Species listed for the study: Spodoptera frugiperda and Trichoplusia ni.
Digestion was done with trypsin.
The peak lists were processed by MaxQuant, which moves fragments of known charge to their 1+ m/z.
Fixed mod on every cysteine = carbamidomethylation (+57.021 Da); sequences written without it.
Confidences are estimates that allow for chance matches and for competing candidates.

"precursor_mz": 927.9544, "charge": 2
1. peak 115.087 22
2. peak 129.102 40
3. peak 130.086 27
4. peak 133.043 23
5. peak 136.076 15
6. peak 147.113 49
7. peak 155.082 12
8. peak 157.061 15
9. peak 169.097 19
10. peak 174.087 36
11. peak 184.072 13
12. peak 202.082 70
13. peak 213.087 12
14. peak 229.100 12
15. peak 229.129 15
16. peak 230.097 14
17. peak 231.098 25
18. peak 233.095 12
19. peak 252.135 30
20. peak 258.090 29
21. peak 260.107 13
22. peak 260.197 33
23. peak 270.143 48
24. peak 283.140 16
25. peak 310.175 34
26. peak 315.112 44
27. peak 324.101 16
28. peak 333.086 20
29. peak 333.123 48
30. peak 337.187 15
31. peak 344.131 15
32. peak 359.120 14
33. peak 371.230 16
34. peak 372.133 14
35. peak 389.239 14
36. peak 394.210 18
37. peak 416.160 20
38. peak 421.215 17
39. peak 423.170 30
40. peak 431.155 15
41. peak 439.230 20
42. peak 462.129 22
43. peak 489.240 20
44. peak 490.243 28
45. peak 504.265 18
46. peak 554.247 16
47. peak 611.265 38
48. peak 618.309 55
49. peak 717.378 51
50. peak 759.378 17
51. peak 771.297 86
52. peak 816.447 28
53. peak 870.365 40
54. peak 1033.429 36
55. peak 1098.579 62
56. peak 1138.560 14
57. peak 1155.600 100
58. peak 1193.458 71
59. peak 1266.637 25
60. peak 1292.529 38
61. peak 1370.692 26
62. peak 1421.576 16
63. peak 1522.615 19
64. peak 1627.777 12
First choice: LGGPCSQGPGQVVNDELK (high)
Chemical formula: C77H127N23O28S | Monoisotopic mass: 1853.8942 Da | Cleavages seen: 11 of 17 | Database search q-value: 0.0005 | Measured neutral mass: 1853.894 Da | Order not shown by the fragments: L1-G3, P4-C5, S6-Q7, P9-Q11
Interpreted peaks:
1. peak 115.087 22 [unknown]
2. peak 129.102 40 [y1-H2O]
3. peak 130.086 27 [y1-NH3]
4. peak 133.043 23 [immonium C(cam)]
5. peak 136.076 15 [unknown]
6. peak 147.113 49 [y1]
7. peak 155.082 12 [unknown]
8. peak 157.061 15 [unknown]
9. peak 169.097 19 [unknown]
10. peak 174.087 36 [unknown]
11. peak 184.072 13 [unknown]
12. peak 202.082 70 [unknown]
13. peak 213.087 12 [unknown]
14. peak 229.100 12 [unknown]
15. peak 229.129 15 [unknown]
16. peak 230.097 14 [unknown]
17. peak 231.098 25 [unknown]
18. peak 233.095 12 [unknown]
19. peak 252.135 30 [unknown]
20. peak 258.090 29 [unknown]
21. peak 260.107 13 [unknown]
22. peak 260.197 33 [y2]
23. peak 270.143 48 [unknown]
24. peak 283.140 16 [QGP internal]
25. peak 310.175 34 [unknown]
26. peak 315.112 44 [GPC internal]
27. peak 324.101 16 [unknown]
28. peak 333.086 20 [unknown]
29. peak 333.123 48 [unknown]
30. peak 337.187 15 [unknown]
31. peak 344.131 15 [unknown]
32. peak 359.120 14 [NDE internal]
33. peak 371.230 16 [y3-H2O]
34. peak 372.133 14 [GGPC internal]
35. peak 389.239 14 [y3]
36. peak 394.210 18 [unknown]
37. peak 416.160 20 [unknown]
38. peak 421.215 17 [unknown]
39. peak 423.170 30 [unknown]
40. peak 431.155 15 [unknown]
41. peak 439.230 20 [unknown]
42. peak 462.129 22 [unknown]
43. peak 489.240 20 [unknown]
44. peak 490.243 28 [unknown]
45. peak 504.265 18 [y4]
46. peak 554.247 16 [unknown]
47. peak 611.265 38 [unknown]
48. peak 618.309 55 [y5]
49. peak 717.378 51 [y6]
50. peak 759.378 17 [unknown]
51. peak 771.297 86 [unknown]
52. peak 816.447 28 [y7]
53. peak 870.365 40 [unknown]
54. peak 1033.429 36 [unknown]
55. peak 1098.579 62 [y10]
56. peak 1138.560 14 [unknown]
57. peak 1155.600 100 [y11]
58. peak 1193.458 71 [unknown]
59. peak 1266.637 25 [y12-NH3]
60. peak 1292.529 38 [unknown]
61. peak 1370.692 26 [y13]
62. peak 1421.576 16 [unknown]
63. peak 1522.615 19 [unknown]
64. peak 1627.777 12 [y15]